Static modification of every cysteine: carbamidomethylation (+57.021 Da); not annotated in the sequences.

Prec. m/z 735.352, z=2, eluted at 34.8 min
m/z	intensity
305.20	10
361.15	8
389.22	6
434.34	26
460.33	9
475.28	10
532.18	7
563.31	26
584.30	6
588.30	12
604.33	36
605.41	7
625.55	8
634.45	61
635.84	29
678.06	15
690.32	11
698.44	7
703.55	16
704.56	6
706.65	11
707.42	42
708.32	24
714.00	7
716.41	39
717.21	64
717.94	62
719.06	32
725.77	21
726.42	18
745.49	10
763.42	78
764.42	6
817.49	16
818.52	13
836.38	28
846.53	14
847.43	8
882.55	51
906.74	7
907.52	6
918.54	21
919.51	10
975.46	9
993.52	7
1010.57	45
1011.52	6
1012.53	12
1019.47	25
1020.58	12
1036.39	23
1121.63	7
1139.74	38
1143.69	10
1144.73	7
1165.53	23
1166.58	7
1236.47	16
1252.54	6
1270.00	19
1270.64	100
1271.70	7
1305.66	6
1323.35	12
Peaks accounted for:
882.55,y8
1010.57,y9 +Q
1139.74,y10 +E
1270.64,y11 +M
635.84,y11++
460.33,b4
588.30,b5 +Q
993.52,y9-NH3
1121.63,y10-H2O
1252.54,y11-H2O
1012.53,b9-H2O
726.42,precursor-H2O++
1011.52,y9 13C
1271.70,y11 13C
Rank 1: AQMEQLEAEEASK[+6.0201] (0.40)
Observed mass: 1468.689 Da

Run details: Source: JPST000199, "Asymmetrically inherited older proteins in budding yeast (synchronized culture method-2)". The sample derives from Saccharomyces cerevisiae. Recorded for this sample: run type: fraction series; material: mother cells; time: one synchronized cell cycle from virgin G1 cells; fraction: 2. Protease used: trypsin. Recorded on LTQ Orbitrap. Fragment m/z values are accurate only to about 0.5.